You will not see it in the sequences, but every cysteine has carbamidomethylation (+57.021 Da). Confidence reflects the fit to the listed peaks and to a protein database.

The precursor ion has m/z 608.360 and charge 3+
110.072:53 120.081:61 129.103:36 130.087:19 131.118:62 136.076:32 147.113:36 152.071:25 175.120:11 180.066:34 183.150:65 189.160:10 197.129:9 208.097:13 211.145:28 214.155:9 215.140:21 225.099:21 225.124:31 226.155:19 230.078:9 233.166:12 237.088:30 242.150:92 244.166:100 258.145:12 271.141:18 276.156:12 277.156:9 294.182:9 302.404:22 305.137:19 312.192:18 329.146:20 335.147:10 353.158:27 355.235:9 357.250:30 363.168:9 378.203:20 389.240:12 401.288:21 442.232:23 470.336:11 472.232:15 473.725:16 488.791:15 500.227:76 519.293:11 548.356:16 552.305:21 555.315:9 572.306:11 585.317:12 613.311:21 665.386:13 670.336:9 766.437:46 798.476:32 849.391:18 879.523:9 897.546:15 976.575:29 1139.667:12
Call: LQISK(+114.04)ELVNDVILPK (confidence 99%)
Modified residues: a diglycine remnant of ubiquitin on K5 | Molecular formula: C82H143N21O25 | Monoisotopic mass: 1822.0564 Da | Bond coverage: 9 of 14 | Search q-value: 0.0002 | Source protein: Neurobeachin-like protein 1 (NBEAL1, Q6ZS30) | Location: 2176-2190 | Protein's organism: Homo sapiens | Stretches of unproven order: L1-Q2, S4-K5, E6-L7, N9-V11
Ion assignments: 129.103 (y1-H2O); 130.087 (y1-NH3); 147.113 (y1); 214.155 (a2); 225.124 (b2-NH3); 226.155 (y2-H2O); 242.150 (b2); 244.166 (y2); 329.146 (int. VND); 355.235 (b3); 357.250 (y3); 442.232 (int. LVND); 470.336 (y4); 572.306 (int. ISK(+114.04)E); 798.476 (y7); 897.546 (y8); 1139.667 (y10)

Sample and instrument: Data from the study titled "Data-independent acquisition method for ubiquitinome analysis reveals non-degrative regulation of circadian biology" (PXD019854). The sample material stems from Homo sapiens. Sample details: strain: U2OS; material: cells; treatment: MG132 (proteasome inhibitor); dose: 10 µM; time: 4 h; medium: DMEM with 10% fetal bovine serum; extract: diGly (K-ε-GG) antibody enrichment; fraction: pool P1. enzyme=trypsin. Fragmentation: HCD; instrument: Q Exactive.